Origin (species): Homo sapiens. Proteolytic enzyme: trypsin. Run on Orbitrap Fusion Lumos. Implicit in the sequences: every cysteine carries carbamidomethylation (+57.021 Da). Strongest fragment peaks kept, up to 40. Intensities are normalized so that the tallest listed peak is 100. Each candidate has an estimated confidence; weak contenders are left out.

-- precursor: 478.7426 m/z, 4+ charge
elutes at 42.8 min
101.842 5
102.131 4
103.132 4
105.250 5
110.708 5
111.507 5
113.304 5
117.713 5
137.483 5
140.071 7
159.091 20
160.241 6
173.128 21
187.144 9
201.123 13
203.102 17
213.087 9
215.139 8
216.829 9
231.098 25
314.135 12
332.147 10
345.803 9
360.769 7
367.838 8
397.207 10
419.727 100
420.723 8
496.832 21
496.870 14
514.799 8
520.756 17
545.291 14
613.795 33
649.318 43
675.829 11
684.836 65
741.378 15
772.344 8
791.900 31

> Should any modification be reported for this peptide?
No modification to report.

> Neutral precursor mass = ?
The calculation (m/z − 1.00728) × 4 returns 1910.941 Da.

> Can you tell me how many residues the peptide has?
The peptide has 16 residues.

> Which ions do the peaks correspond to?
159.091 immonium W; 173.128 a(2); 187.144 internal TL-CO; 201.123 b(2); 203.102 internal TE-CO; 213.087 internal TE-H2O; 215.139 internal TL; 231.098 internal TE; 314.135 internal TET-H2O; 332.147 internal TET; 419.727 y(6)++; 520.756 y(8)++; 545.291 y(4); 613.795 y(9)++; 649.318 y(10)++; 675.829 b(12)-NH3++; 684.836 y(11)++; 741.378 y(12)++; 791.900 y(13)++

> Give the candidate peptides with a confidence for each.
VTETLAAWSDHRPICR
ID confidence: 99%
Could also be: none

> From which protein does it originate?
CUB and sushi domain-containing protein 1 (CSMD1, Q96PZ7), residues 392 to 407.